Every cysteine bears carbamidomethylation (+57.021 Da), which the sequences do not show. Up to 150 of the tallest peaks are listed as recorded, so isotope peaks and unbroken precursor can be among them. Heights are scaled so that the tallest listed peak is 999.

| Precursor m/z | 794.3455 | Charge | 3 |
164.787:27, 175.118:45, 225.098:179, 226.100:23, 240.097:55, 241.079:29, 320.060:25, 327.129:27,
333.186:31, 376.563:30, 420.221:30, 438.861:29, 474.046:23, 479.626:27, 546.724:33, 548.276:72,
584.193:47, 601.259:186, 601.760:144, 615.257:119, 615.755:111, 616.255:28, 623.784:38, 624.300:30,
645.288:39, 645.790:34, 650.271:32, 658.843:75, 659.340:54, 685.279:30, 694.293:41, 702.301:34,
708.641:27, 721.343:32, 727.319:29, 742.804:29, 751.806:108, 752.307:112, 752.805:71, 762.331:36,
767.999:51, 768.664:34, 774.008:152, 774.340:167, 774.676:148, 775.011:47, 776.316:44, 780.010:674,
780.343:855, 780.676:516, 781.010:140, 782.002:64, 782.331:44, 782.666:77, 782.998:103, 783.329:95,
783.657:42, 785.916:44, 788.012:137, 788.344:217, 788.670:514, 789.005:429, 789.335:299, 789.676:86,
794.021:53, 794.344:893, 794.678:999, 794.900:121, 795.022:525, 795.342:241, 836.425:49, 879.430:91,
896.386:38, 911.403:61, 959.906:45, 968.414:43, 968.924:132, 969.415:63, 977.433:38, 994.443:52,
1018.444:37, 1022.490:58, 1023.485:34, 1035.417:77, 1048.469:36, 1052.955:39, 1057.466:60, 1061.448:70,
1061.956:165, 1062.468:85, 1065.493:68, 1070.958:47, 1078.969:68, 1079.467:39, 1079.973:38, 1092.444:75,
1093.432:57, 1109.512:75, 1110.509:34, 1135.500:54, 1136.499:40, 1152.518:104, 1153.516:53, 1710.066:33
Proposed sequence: SHDEDRASHGHSADSSR(+0.98)QSGTR
Confidence: 0.85
Other candidates: nothing close
PTMs: citrullination on R17
Elemental formula: C90H141N37O40
Calculated mass: 2380.0137 Da
Mass error: +0.4 ppm
Explained intensity: 46%
Source protein: Filaggrin (FLG, P20930)
Residues: 338-359
Organism: Homo sapiens
Marked peaks: 175.118: y1, 225.098: b2, 226.100: b2+i, 333.186: y3, 420.221: y4, 546.724: b10²⁺, 548.276: y5, 584.193: b5, 615.257: b11²⁺, 615.755: b11²⁺+i, 616.255: b11²⁺+2i, 645.288: y12²⁺, 645.790: y12²⁺+i, 650.271: b12-NH3²⁺, 685.279: b13-H2O²⁺, 694.293: b13²⁺, 742.804: b14-H2O²⁺, 751.806: b14²⁺, 752.307: b14²⁺+i, 752.805: b14²⁺+2i, 788.344: p-H2O³⁺, 788.670: p-NH3³⁺, 789.005: p-NH3³⁺+i, 789.335: p-NH3³⁺+2i, 789.676: p-NH3³⁺+3i, 794.344: p³⁺, 794.678: p³⁺+i, 879.430: y8, 977.433: y9-NH3, 994.443: y9, 1035.417: b9, 1048.469: y10-NH3, 1065.493: y10, 1078.969: y20²⁺, 1079.467: y20²⁺+i, 1079.973: y20²⁺+2i, 1092.444: b10, 1135.500: y11-NH3, 1136.499: y11-NH3+i, 1152.518: y11, 1153.516: y11+i

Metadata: Material from Homo sapiens was analysed. Conditions of this sample: material: healthy skin; clinical group: healthy volunteer. Digest: trypsin. Data were collected with HCD fragmentation on Q Exactive.